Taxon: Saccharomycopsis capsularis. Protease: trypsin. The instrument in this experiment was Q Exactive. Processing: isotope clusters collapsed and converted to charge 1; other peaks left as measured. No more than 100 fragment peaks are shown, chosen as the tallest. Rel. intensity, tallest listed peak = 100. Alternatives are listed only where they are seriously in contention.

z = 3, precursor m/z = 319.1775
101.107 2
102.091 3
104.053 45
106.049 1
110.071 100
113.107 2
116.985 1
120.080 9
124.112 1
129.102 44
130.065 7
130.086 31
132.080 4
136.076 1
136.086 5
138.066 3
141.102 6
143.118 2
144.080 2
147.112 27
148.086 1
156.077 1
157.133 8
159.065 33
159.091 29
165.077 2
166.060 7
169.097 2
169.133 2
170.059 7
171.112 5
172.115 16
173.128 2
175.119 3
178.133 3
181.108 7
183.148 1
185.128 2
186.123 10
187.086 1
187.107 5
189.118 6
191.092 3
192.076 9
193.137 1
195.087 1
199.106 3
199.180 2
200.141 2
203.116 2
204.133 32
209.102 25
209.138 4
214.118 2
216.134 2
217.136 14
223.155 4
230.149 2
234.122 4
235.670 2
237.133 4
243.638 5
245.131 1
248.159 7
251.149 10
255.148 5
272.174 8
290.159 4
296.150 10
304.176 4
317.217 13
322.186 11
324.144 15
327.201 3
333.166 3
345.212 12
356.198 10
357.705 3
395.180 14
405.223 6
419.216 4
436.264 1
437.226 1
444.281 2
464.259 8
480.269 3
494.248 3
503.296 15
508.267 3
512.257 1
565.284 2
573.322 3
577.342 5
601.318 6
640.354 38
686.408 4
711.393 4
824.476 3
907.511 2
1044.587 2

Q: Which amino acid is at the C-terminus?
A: K, lysine.

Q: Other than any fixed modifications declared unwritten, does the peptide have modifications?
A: Modifications to report: none.

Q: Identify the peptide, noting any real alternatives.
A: MIAHWLGK (0.99)

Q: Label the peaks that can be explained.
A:
m/z 101.107: imm. K
m/z 104.053: imm. M
m/z 110.071: imm. H
m/z 129.102: y1-H2O
m/z 130.086: y1-NH3
m/z 143.118: LG-CO internal
m/z 147.112: y1
m/z 157.133: IA-CO internal
m/z 159.091: imm. W
m/z 171.112: LG internal
m/z 181.108: AH-CO internal
m/z 185.128: IA internal
m/z 186.123: y2-H2O
m/z 187.107: y2-NH3
m/z 204.133: y2
m/z 209.102: AH internal
m/z 217.136: a2
m/z 243.638: y4-NH3(2+)
m/z 245.131: b2
m/z 296.150: HW-CO internal
m/z 317.217: y3
m/z 322.186: IAH internal
m/z 324.144: HW internal
m/z 356.198: y6(2+)
m/z 395.180: AHW internal
m/z 437.226: HWL internal
m/z 494.248: HWLG internal
m/z 503.296: y4
m/z 508.267: IAHW internal
m/z 640.354: y5
m/z 711.393: y6
m/z 824.476: y7

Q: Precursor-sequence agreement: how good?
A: The error is -0.3 ppm, given a calculated m/z of 319.1776.

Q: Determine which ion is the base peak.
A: m/z 110.071: imm. H, the immonium ion of histidine.

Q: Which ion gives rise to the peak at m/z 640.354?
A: m/z 640.354 is identified as y5, representing the last 5 residues (HWLGK), charge 1+.

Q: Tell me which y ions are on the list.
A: y1, y2, y3, y4, y5, y6 and y7.